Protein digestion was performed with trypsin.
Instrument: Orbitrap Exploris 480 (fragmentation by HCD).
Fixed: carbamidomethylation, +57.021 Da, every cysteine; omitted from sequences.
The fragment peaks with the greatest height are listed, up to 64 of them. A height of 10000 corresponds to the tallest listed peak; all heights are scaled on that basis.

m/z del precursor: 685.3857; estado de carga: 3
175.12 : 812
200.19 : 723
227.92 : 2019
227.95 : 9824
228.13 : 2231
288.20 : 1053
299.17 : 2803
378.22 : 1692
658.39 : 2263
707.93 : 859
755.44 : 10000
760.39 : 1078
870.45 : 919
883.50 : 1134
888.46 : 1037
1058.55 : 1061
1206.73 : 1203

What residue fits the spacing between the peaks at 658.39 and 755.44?
The interval measures 97.05 and matches proline (P), residue mass 97.05.

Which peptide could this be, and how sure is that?
LNALPDHSPLLQPGLAELR (confidence 99%)

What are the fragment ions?
y1+ (175.12) | y2+ (288.20) | y6+ (658.39) | y7+ (755.44) | y7++ (378.22) | y8+ (883.50) | y11+ (1206.73) | b2+ (228.13) | b3+ (299.17) | b10+ (1058.55)